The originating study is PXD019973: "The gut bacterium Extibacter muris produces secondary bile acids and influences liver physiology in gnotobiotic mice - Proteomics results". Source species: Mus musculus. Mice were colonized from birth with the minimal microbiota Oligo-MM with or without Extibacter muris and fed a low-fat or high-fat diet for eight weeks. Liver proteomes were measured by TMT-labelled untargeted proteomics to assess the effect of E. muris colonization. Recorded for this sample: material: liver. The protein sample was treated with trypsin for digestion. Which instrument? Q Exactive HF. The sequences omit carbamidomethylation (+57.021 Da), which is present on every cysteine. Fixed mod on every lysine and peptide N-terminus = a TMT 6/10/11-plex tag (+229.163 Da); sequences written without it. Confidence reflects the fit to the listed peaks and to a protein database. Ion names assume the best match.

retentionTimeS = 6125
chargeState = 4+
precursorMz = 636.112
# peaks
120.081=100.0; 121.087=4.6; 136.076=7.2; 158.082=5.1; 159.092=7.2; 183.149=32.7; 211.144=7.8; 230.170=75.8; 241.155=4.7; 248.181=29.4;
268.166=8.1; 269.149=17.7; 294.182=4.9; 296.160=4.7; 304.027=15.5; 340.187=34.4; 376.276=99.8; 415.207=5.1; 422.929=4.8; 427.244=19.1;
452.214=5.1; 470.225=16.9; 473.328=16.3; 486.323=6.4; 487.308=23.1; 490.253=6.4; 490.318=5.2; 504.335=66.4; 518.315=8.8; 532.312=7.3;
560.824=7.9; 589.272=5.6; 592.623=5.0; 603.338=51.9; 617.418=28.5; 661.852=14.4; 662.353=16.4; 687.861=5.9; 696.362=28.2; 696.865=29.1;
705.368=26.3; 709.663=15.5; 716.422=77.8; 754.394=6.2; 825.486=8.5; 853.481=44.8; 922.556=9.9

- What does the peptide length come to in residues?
  The peptide is 19 residues long.

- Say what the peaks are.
  y1 +K: 376.276
y2 +Q: 504.335
y3 +L: 617.418
y6 +TGF: 922.556
b2 +ME: 490.253
b3 +L: 603.338
b4 +L: 716.422
b5 +H: 853.481
b5++: 427.244
b7++ +PL: 532.312
b8++ +G: 560.824
b10++ +SD: 661.852
b11++ +S: 705.368
y2-H2O: 486.323
y2-NH3: 487.308
b11-H2O++: 696.362
a5: 825.486
int. PL-CO: 183.149
int. PL: 211.144
int. PLG: 268.166
int. PLGSD: 470.225
immonium F: 120.081
whole tag: 230.170
b10++ 13C: 662.353
b11-H2O++ 13C: 696.865

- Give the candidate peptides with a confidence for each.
  MELLHPLGSDSPITGFLQK
Reliability: 0.99

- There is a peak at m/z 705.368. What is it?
  m/z 705.368 is identified as b11++, representing the first 11 residues (MELLHPLGSDS), charge 2+.

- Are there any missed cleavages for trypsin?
  Zero.